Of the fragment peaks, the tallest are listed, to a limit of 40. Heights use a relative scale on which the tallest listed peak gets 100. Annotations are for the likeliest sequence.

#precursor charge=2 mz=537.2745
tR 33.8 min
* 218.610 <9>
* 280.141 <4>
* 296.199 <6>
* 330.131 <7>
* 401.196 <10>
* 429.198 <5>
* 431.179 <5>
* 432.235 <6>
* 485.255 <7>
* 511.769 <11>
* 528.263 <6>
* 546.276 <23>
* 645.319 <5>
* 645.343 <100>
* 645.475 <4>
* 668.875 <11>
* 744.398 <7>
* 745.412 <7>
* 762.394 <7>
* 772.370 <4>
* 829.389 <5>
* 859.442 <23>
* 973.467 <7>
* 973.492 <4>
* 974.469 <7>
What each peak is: 432.235 y3 +WAR | 546.276 y4 +N | 645.343 y5 +V | 859.442 y7 +N[Deamidated]V | 974.469 y8 +D | 330.131 b3 +VDN[Deamidated] | 429.198 b4 +V | 528.263 b5 +V
Sequence: VDN[Deamidated]VVNWAR
How sure: 95%
Competing matches: none
Chemical formula: C47H72N14O15
Calculated mass: 1072.5302 Da
Intensity explained: 61%
Backbone bonds with an ion: 6 of 8
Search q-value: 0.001
Protein match: NADH:ubiquinone oxidoreductase subunit 10 (CHLRE_12g492300v5, Q6V9B0)
Position in protein: 18-26
Measured neutral mass: 1072.534 Da

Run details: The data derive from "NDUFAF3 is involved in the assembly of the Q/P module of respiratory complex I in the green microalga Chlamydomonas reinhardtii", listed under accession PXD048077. Sample: Chlamydomonas reinhardtii. Experimental condition: material: purified mitochondria; extract: immunoprecipitation eluate. Enzyme used for proteolysis: trypsin. Instrument: Q Exactive.